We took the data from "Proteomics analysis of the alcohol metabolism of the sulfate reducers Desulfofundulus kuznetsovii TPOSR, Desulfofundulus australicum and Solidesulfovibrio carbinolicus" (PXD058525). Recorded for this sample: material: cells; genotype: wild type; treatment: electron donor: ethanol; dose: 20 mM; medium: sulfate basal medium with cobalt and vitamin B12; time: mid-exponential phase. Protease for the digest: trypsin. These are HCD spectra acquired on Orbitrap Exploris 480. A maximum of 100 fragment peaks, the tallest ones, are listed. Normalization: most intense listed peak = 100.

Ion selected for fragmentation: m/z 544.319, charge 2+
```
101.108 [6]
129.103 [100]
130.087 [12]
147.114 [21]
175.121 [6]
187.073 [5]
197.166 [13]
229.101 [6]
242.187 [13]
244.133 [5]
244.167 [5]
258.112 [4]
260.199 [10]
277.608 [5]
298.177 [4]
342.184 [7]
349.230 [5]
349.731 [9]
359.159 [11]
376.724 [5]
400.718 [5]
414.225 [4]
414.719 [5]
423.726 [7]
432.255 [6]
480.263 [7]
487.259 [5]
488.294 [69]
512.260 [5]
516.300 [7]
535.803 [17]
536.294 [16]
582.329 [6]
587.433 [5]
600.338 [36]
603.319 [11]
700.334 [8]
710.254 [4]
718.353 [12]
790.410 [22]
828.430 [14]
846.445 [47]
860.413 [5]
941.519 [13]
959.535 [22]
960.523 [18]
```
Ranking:
#1 KIKDDPMLK (prob. 99%)
Modified residues: none
Elemental formula: C48H86N12O14S
Monoisotopic mass: 1086.6107 Da
Share of listed intensity explained: 74%
Bond coverage: 7 of 8
Protein match: Chemotaxis protein CheV (C3Y92_00410, A0A4P6HHG0)
Residues: 264-272
Neutral mass: 1086.623 Da
Identified fragments: 101.108 (a1) | 129.103 (y1-H2O) | 130.087 (y1-NH3) | 147.114 (y1) | 229.101 (int PM) | 242.187 (b2) | 244.133 (int KD) | 260.199 (y2) | 342.184 (int PML) | 359.159 (int KDD) | 414.719 (b7²⁺) | 423.726 (y7²⁺) | 480.263 (y8²⁺) | 488.294 (y4) | 535.803 (p-NH3²⁺) | 582.329 (b5-H2O) | 600.338 (b5) | 603.319 (y5) | 700.334 (y6-H2O) | 718.353 (y6) | 828.430 (b7) | 846.445 (y7) | 941.519 (b8) | 959.535 (y8)